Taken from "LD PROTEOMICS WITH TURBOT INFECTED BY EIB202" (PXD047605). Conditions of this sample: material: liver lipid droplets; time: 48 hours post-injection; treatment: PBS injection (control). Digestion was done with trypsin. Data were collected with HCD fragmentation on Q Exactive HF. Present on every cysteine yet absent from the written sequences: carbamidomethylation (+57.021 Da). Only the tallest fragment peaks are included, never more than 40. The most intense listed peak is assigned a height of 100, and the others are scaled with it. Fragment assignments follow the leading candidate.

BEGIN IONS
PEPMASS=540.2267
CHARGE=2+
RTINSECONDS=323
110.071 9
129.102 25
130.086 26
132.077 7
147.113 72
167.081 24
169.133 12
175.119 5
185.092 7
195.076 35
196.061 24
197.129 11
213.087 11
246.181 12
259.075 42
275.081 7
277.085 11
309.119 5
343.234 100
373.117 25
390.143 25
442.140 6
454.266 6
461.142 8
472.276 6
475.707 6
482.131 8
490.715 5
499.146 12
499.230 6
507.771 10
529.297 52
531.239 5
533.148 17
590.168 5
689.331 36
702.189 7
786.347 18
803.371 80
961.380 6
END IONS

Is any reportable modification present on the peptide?
Yes, it is modified: oxidation on M2.

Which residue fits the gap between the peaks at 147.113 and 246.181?
The residue matching the gap of 99.068 is valine (V), residue mass 99.068.

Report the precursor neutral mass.
(m/z − 1.00728) × 2 = 1078.439 Da.

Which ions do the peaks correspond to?
y1 +K (147.113), y2 +V (246.181), y3 +P (343.234), y4 +E (472.276), y5 +G (529.297), y6 +C (689.331), y7 +N (803.371), y8 2+ +M[Oxidation] (475.707), b2 +EM[Oxidation] (277.085), y1-H2O (129.102), y1-NH3 (130.086), y4-H2O (454.266), y7-NH3 (786.347), b2-CH4SO (213.087), b2-H2O (259.075), b3-H2O (373.117), b4-H2O (533.148), b5-H2O (590.168), int. PV-CO (169.133), int. PV (197.129), int. NC (275.081), int. NCGE (461.142)

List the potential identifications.
  EM[Oxidation]NCGEPVK (prob. 99%)

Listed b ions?
b2.

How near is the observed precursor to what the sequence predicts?
A theoretical m/z of 540.2284 puts the error at -3.2 ppm.